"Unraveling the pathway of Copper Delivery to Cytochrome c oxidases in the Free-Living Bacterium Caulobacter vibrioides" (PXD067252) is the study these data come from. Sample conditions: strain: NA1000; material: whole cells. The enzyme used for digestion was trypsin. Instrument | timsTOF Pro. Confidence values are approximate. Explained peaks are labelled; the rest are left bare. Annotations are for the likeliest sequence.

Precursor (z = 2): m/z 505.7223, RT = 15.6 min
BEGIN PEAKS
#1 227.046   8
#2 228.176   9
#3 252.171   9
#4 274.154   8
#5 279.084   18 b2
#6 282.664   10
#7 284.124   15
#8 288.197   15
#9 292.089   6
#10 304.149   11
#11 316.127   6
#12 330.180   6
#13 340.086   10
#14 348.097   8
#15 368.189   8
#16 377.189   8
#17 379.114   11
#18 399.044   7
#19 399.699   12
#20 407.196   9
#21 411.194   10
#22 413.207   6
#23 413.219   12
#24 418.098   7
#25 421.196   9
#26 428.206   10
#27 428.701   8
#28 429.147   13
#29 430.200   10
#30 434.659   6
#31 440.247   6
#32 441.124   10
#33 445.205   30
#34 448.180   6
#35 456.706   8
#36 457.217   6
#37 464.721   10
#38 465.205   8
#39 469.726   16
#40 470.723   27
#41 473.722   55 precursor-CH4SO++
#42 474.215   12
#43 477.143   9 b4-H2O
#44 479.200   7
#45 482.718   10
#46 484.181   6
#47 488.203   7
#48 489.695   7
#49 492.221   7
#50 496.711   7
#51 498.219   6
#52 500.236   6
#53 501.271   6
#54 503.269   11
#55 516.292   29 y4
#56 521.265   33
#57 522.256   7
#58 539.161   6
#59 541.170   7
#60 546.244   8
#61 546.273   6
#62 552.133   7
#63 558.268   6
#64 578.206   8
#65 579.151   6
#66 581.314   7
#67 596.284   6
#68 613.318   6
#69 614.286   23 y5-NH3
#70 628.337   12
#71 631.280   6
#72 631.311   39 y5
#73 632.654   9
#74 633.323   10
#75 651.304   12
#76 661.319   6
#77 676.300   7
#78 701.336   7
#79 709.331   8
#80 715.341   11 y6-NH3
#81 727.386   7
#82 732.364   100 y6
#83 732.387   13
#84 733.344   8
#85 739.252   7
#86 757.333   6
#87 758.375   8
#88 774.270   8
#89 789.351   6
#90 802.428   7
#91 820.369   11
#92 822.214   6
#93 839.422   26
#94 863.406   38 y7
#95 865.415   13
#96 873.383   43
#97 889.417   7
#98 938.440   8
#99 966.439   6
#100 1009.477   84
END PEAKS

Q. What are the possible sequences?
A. M[Oxidation]MTDNNIR (confidence 98%)

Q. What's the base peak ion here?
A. That's y6 at m/z 732.364, in other words the last 6 residues (TDNNIR), charge 1+.

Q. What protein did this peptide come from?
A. Thiol:disulfide interchange protein dsbA (CCNA_00379, A0A0H3C562), residues 163 to 170.

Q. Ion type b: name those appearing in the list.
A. b2.

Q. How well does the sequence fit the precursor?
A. Against the calculated m/z of 505.7233, the error is -2.0 ppm.